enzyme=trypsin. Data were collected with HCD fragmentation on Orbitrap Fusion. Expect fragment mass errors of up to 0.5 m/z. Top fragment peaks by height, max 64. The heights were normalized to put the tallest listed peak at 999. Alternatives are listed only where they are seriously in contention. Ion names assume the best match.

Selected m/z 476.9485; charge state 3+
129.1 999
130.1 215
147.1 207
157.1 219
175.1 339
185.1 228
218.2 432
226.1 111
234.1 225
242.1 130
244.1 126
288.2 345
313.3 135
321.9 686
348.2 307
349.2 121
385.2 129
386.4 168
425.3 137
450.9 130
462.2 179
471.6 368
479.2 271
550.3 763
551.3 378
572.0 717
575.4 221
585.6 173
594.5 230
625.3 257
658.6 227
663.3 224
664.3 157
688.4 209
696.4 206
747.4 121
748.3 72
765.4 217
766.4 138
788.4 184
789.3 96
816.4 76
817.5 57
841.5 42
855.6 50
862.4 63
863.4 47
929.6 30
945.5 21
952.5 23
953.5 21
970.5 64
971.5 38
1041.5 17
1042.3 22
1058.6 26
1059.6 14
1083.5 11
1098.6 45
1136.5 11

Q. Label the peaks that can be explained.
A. y1-H2O at 129.1 | y1 at 147.1 | y2 at 218.2 | b2 at 242.1 | y5++ at 288.2 | y4 at 462.2 | y5 at 575.4 | y10++ at 594.5 | y11++ at 658.6 | y6 at 688.4 | y7 at 816.4 | y8 at 929.6 | y9 at 1058.6 | y9 isotope at 1059.6

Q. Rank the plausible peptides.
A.
  LKEEIKILEDAK: very strong

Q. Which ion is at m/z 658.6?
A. Ion y11++ is the peak at m/z 658.6: the last 11 residues (KEEIKILEDAK), charge 2+.